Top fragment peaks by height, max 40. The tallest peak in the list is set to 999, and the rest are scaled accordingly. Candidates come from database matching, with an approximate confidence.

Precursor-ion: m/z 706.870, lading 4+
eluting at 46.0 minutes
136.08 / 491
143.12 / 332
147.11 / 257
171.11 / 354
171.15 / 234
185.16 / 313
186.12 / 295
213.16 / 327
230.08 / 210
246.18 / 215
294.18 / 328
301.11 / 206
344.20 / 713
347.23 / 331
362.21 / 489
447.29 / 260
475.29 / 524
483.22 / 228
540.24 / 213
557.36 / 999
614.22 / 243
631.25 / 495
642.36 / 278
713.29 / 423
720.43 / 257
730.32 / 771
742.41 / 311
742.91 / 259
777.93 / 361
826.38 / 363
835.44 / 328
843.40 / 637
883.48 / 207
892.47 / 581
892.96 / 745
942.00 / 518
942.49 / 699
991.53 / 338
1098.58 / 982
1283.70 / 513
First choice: VAGNEC[Carbamidomethyl]VIVVNDATVK[Carbamidomethyl]GGTYYPLTVK
How sure: favoured, 75%
Next best: nothing close
Measured neutral mass: 2823.451 Da
Annotated peaks: imm. Y = 136.08; a2+ = 143.12; y1+ = 147.11; b2+ = 171.11; internal VI-CO = 185.16; internal VI = 213.16; internal ND = 230.08; y2+ = 246.18; internal GNE = 301.11; y3+ = 347.23; y5+ = 557.36; b6-NH3+ = 614.22; b6+ = 631.25; y11++ = 642.36; b7-NH3+ = 713.29; y6+ = 720.43; b7+ = 730.32; y13++ = 742.41; y14++ = 777.93; b8-NH3+ = 826.38; y15++ = 835.44; b8+ = 843.40; y7+ = 883.48; y17++ = 942.00; y18++ = 991.53; y10+ = 1098.58; y11+ = 1283.70

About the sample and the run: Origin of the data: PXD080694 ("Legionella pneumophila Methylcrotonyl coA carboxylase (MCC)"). Species listed for the study: Legionella pneumophila subsp. pneumophila and Legionella pneumophila subsp. pneumophila str. Philadelphia 1. Sample details: strain: Philadelphia 1 (ATCC 33152); extract: StrepXT affinity purification, SDS-PAGE gel band. The proteins had been digested by trypsin. Instrument used: Orbitrap Exploris 240.